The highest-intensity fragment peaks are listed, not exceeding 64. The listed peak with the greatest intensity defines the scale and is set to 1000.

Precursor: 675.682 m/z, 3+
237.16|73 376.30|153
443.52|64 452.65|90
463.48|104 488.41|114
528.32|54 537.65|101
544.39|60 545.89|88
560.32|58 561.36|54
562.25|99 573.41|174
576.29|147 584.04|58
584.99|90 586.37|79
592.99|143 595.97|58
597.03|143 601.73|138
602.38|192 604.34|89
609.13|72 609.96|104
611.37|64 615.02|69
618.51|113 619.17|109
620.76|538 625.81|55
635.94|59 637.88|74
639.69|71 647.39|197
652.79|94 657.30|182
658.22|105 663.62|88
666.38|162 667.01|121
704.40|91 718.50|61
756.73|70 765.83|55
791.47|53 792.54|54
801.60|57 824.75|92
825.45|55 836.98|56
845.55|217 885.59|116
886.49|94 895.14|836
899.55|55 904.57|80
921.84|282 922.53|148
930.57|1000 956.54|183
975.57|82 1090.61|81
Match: [TMT6plex]-VFEVSLADLQNDEVAF
Probability: 0.90
Next best: none
Chemical formula: C89[13C]4H142N19[15N]O30 | Calculated monoisotopic mass: 2024.0305 Da | Matched intensity: 36% | Cleavages seen: 10 of 15 | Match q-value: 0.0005
Ions assigned:
930.57  b15^2
895.14  b14^2
845.55  b13^2
602.38  b9^2
666.38  b10^2
562.25  y5-18
704.40  b4
545.89  b8^2
975.57  b7
1090.61  b8
904.57  b6
237.16  y2
791.47  b5

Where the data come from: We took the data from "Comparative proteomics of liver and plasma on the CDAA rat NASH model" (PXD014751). The sample was taken from Rattus norvegicus. Experimental condition: strain: Han Wistar (RjHan:WI); time: 12 weeks on diet; diet: CDAA and CSAA animals mixed in one TMT plex. Protease: trypsin. For these measurements the instrument was Orbitrap Fusion Lumos and fragmentation was done by CID. Low-resolution MS/MS; allow 0.5 m/z on fragment masses.